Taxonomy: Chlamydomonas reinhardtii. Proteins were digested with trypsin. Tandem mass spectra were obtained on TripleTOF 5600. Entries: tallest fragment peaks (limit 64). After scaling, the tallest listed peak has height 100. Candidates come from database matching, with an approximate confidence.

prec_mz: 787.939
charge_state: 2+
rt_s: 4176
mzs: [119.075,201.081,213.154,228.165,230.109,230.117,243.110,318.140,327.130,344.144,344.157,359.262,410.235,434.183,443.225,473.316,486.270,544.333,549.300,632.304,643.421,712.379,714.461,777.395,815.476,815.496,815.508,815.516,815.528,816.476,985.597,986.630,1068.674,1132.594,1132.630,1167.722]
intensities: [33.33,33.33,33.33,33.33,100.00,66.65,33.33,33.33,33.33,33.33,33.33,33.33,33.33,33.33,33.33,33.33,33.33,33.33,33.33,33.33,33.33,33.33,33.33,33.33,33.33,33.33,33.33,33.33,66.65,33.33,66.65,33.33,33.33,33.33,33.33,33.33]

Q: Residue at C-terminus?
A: Lysine, i.e. K.

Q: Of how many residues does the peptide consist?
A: 15 amino acid residues.

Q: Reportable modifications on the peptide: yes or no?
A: Yes, specifically oxidation on M5.

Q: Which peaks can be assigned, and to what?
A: 230.117: b2, 327.130: b3-NH3, 344.157: b3, 359.262: y3, 443.225: b4, 473.316: y4, 643.421: y6, 714.461: y7, 815.496: y8, 985.597: y10, 1132.630: y11

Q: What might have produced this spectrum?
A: TQNVM[Oxidation]AVTAVANIVK (confident, 99%)

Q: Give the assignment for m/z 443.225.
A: At m/z 443.225 the ion is b4, which denotes the first 4 residues (TQNV), charge 1+.

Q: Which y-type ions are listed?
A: y3, y4, y6, y7, y8, y10 and y11.

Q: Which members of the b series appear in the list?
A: b2, b3 and b4.

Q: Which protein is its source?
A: T-complex protein 1 subunit alpha (CHLRE_10g439100v5, A8IIP9), residues 24 to 38.